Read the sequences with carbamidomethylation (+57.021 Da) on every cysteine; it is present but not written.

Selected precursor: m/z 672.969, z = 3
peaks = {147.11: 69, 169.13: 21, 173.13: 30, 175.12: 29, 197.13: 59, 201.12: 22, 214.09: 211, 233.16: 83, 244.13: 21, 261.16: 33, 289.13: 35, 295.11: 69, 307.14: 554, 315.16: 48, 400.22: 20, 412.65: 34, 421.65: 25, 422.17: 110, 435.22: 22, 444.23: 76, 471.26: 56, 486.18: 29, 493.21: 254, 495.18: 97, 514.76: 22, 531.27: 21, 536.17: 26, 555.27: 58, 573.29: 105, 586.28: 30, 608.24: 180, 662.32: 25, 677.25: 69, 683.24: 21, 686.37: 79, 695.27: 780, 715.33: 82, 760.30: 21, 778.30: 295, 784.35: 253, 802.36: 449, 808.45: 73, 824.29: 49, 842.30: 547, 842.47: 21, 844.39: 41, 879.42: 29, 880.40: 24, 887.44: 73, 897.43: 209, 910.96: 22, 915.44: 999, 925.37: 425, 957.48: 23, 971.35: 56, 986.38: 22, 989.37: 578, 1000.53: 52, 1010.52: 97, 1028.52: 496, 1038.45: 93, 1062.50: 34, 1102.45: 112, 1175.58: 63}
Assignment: AN(deam)GVKDESILFM(ox)SDADCK
ID confidence: high
Elemental formula: C83H133N21O33S2
Calculated monoisotopic mass: 2015.8816 Da
Matched intensity: 86%
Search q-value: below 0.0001
Protein: Thioredoxin peroxidase (SMACR_02880, A0A8S8ZX63)
Protein positions: 100-117
Observed mass: 2015.885 Da
Residues the ladder does not order: A1-K5
Ion assignments: 147.11 y1, 173.13 internal SI-CO, 201.12 internal SI, 233.16 internal LF-CO, 244.13 internal KD, 261.16 internal LF, 289.13 y2-H2O, 295.11 internal FM(ox), 307.14 y2, 400.22 internal N(deam)GVK, 412.65 y7-H2O^2, 421.65 y7^2, 422.17 y3, 471.26 b5, 486.18 y8-H2O^2, 493.21 y4, 495.18 y8^2, 514.76 b10^2, 586.28 b6, 608.24 y5, 677.25 y6-H2O, 695.27 y6, 715.33 b7, 778.30 y7-CH4SO, 784.35 b8-H2O, 802.36 b8, 824.29 y7-H2O, 842.30 y7, 887.44 a9, 897.43 b9-H2O, 915.44 b9, 925.37 y8-CH4SO, 989.37 y8, 1000.53 a10, 1010.52 b10-H2O, 1028.52 b10, 1038.45 y9-CH4SO, 1102.45 y9

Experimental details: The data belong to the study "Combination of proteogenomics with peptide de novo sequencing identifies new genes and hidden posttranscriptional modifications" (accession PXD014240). Organism(s): Sordaria macrospora. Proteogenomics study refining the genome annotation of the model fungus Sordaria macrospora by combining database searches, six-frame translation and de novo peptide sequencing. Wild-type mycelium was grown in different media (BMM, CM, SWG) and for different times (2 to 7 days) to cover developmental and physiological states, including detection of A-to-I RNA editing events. Experimental condition: strain: R19027 (wild type); genotype: wild type; genome: PRJNA391581; material: mycelium; time: 7 days; medium: BMM liquid medium; method: trypsin digestion, pH 8. Protease for the digest: trypsin.